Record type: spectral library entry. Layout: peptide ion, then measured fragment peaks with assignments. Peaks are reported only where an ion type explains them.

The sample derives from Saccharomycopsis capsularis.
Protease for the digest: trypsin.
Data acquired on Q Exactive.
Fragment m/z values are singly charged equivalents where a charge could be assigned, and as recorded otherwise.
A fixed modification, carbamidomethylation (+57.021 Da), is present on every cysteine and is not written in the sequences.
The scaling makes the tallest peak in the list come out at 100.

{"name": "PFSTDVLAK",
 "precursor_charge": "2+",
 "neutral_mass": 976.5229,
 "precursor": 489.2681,
 "mass": [120.081, 129.102, 130.086, 147.112, 200.139, 201.124, 217.133, 218.152, 245.128, 304.113, 316.150, 331.234, 332.162, 403.182, 430.303, 451.181, 480.256, 530.222, 545.328, 548.232, 646.373, 647.292, 733.406, 880.474],
 "height": [43, 34, 22, 30, 5, 4, 100, 24, 19, 14, 6, 19, 5, 15, 13, 5, 5, 4, 3, 10, 4, 3, 47, 35],
 "ion": ["imm F", "y1-H2O+", "y1-NH3+", "y1+", "y2-H2O+", "y2-NH3+", "a2+", "y2+", "b2+", "internal STD", "internal TDV", "y3+", "b3+", "internal STDV", "y4+", "internal FSTD", "prec-H2O++", "b5-H2O+", "y5+", "b5+", "y6+", "b6+", "y7+", "y8+"]}
Confidence in the match: near certain, 99%